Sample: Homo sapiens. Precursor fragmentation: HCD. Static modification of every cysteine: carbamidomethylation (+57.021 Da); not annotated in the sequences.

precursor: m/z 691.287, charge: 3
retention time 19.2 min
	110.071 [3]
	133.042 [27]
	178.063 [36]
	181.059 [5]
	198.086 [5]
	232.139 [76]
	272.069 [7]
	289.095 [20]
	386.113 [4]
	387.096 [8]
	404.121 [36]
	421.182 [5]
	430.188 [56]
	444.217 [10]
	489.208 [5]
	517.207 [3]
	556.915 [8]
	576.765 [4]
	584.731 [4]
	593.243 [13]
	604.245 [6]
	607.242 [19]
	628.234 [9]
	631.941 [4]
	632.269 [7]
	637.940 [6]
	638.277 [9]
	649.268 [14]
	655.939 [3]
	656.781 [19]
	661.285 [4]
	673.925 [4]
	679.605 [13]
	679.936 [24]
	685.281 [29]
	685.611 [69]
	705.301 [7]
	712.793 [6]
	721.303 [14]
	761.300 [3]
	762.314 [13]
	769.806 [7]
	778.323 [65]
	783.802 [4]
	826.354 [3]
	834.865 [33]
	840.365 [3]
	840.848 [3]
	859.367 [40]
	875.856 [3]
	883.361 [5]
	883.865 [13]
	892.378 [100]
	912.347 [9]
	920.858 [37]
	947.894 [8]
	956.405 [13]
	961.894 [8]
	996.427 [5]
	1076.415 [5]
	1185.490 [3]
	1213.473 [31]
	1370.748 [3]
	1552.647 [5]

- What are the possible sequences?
  CQDINECRHPGTCPDGR (0.99)

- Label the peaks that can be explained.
  H immonium	110.071
a1	133.042
y2	232.139
b2-NH3	272.069
b2	289.095
b3-H2O	386.113
b3-NH3	387.096
b3	404.121
y8-H2O 2+	421.182
y8 2+	430.188
y4	444.217
a4	489.208
b4	517.207
y14 3+	556.915
y10 2+	576.765
y5	604.245
b9 2+	607.242
int. PGTCPD	628.234
y16 3+	637.940
y16 3+ isotope	638.277
y11 2+	656.781
p-H2O 3+	685.281
p-NH3 3+	685.611
y6	705.301
y12-NH3 2+	712.793
y12 2+	721.303
y7	762.314
y13-NH3 2+	769.806
y13 2+	778.323
y14-NH3 2+	826.354
y14 2+	834.865
y8	859.367
y15-NH3 2+	883.865
y15 2+	892.378
b15-NH3 2+	912.347
b15 2+	920.858
y16-NH3 2+	947.894
y16 2+	956.405
y9	996.427
b8	1076.415
b9	1213.473